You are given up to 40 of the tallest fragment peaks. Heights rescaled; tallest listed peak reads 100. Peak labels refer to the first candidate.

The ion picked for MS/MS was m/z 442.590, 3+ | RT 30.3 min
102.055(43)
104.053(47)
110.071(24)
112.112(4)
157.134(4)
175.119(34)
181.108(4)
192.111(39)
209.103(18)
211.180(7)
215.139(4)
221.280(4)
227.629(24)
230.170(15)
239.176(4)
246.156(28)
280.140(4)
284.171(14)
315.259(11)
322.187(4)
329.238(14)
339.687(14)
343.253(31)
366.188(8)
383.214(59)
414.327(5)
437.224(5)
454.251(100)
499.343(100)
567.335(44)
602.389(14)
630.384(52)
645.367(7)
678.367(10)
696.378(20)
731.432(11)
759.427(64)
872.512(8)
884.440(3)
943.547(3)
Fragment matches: y1+ = 175.119, y2+ = 246.156, y3+ = 383.214, y3++ = 192.111, y4+ = 454.251, y4++ = 227.629, y5+ = 567.335, y5++ = 284.171, y6+ = 696.378, y8+ = 884.440, b1+ = 343.253, b3+ = 499.343, b4+ = 630.384, b5+ = 759.427, b6+ = 872.512, b7+ = 943.547, y3-NH3+ = 366.188, y4-NH3+ = 437.224, y6-H2O+ = 678.367, y6-H2O++ = 339.687, a1+ = 315.259, a2+ = 414.327, a4+ = 602.389, a5+ = 731.432, int AH-CO = 181.108, int AH = 209.103, int AHA = 280.140, int LAH = 322.187, immonium E = 102.055, immonium M = 104.053, immonium H = 110.071, whole tag = 230.170
Proposed sequence: [+229.1629]-IVGMELAHAR (0.99)
Modifications: a TMT 6/10/11-plex tag on the N-terminus; Elemental formula: C55[13C]4H101N16[15N]O15S; Source protein: Sulfurtransferase (DQK91_03930, A0A6P1ZP91); Residues: 166-175; Species: Oceanidesulfovibrio marinus; Neutral mass: 1324.748 Da; Order taken from the database: none

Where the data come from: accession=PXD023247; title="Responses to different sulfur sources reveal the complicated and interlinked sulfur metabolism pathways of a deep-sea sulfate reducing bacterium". Biological source: Oceanidesulfovibrio marinus. Recorded for this sample: run type: fraction series; strain: CS1; material: cells. The protein sample was treated with trypsin for digestion. How were the spectra acquired? On Q Exactive Plus, using HCD.